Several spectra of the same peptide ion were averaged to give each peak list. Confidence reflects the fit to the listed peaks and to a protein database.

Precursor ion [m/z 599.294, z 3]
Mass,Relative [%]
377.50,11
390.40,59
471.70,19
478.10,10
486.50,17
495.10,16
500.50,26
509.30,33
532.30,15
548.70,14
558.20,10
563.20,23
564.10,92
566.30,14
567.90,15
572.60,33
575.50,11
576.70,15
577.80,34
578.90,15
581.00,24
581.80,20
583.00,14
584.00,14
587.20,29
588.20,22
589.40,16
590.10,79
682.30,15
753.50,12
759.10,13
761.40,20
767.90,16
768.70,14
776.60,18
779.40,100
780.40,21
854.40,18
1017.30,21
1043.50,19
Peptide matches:
1) NM[Oxidation]GAHIITYPSAFTEK [confident]
Modifications: oxidation on M2
Elemental formula: C80H122N20O25S
Theoretical neutral mass: 1794.8611 Da
Backbone bonds with an ion: 5 of 15
Protein: Probable hydrolase nit2 (nit2, O94660)
Protein's organism: Schizosaccharomyces pombe
Order not fixed by the main ion series: N1-M2, G3-I7, S11-K16
Peaks accounted for:
- y7, 779.40
- y7(2+), 390.40
- b9(2+), 509.30
- y7 isotope, 780.40
- y8(2+), 471.70
- y9, 1043.50
- b8, 854.40
- y14(2+), 767.90
- y6, 682.30
- b7, 753.50

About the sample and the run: Taxonomy: Schizosaccharomyces pombe. Fragmentation technique: CID. MS2 resolution: low (0.5 m/z tolerance).